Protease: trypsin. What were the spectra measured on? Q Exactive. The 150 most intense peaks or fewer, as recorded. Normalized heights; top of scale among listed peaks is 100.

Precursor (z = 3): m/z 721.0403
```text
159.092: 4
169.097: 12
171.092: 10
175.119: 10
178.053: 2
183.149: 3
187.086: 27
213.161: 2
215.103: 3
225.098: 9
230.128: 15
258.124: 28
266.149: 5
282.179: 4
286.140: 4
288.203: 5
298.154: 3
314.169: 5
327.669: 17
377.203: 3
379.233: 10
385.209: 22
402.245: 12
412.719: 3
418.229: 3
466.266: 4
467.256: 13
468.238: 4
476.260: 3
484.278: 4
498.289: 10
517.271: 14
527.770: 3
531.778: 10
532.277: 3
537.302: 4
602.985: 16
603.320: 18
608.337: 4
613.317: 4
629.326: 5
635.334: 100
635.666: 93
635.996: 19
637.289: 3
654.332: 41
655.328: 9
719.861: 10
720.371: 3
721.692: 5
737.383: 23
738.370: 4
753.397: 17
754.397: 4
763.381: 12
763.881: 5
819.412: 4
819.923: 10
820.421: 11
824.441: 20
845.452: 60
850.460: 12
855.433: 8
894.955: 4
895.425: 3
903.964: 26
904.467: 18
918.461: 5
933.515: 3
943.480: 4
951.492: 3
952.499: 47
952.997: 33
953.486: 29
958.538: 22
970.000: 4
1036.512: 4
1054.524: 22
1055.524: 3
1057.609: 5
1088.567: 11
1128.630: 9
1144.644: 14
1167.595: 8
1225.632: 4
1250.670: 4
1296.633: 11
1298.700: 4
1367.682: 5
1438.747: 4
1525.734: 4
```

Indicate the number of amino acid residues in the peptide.
The peptide has 20 residues.

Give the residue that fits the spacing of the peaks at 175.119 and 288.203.
gap=113.084; residue=leucine or isoleucine (L/I); residue mass=113.084

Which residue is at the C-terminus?
R, that is, arginine.

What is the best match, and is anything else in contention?
AWPPALSAAELTEAVHDNLR
Posterior probability: 0.99

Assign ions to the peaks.
- 175.119: y1+
- 288.203: y2+
- 402.245: y3+
- 517.271: y4+
- 654.332: y5+
- 327.669: y5++
- 753.397: y6+
- 377.203: y6++
- 824.441: y7+
- 412.719: y7++
- 953.486: y8+
- 1054.524: y9+
- 527.770: y9++
- 1167.595: y10+
- 1296.633: y11+
- 1367.682: y12+
- 1438.747: y13+
- 1525.734: y14+
- 763.381: y14++
- 819.923: y15++
- 855.433: y16++
- 903.964: y17++
- 602.985: y17+++
- 952.499: y18++
- 635.334: y18+++
- 258.124: b2+
- 468.238: y8-H2O++
- 1036.512: y9-H2O+
- 894.955: y17-H2O++
- 943.480: y18-H2O++
- 230.128: a2+
- 169.097: internal PA
- 266.149: internal PPA
- 282.179: internal PAL
- 379.233: internal PPAL
- 466.266: internal PPALS
- 537.302: internal PPALSA
- 159.092: W immonium
- 603.320: y17+++ isotope
- 635.666: y18+++ isotope
- 635.996: y18+++ 2nd isotope
- 754.397: y6+ isotope
- 763.881: y14++ isotope
- 820.421: y15++ isotope
- 904.467: y17++ isotope
- 952.997: y18++ isotope
- 1055.524: y9+ isotope
Probably mixed in: VDVAVLPPFTDIR (2+), giving b2+ 215.103, b3+ 314.169, b4+ 385.209, b5+ 484.278, y7+ 845.452, y8+ 958.538